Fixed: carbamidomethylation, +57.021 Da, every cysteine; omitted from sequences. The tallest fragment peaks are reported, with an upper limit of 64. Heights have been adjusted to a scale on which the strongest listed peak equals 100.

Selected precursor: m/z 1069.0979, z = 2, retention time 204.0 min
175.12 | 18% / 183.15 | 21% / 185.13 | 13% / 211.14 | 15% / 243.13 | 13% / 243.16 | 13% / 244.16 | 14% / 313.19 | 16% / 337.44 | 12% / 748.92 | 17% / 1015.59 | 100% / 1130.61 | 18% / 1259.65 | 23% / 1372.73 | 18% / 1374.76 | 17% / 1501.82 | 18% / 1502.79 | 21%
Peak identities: 175.12 -> y1+, 183.15 -> int(PI-CO), 185.13 -> b2+, 211.14 -> int(PI), 243.13 -> int(LE), 313.19 -> b3+, 1015.59 -> y9+, 1130.61 -> y10+, 1259.65 -> y11+, 1372.73 -> y12+
Suggested sequence: ALQPILELEDPEAALIFVR
Match probability: 0.90
Other contenders: nothing close
Modified residues: none | Molecular formula: C99H161N23O29 | Backbone bonds with an ion: 7 of 18 | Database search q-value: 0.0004 | Neutral mass: 2136.181 Da | Order not shown by the fragments: A1-L2, P4-E7, P11-V18

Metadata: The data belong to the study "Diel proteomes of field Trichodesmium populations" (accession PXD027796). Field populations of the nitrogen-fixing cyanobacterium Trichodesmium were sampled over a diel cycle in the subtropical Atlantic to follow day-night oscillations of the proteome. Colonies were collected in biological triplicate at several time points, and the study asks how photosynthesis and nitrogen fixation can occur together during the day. Sample details: organism: Trichodesmium; material: colonies of mixed morphology; setting: open ocean surface, subtropical Atlantic; extract: SDS protein extract, tryptic digest. Digestion protease: trypsin. For these measurements the instrument was Q Exactive HF.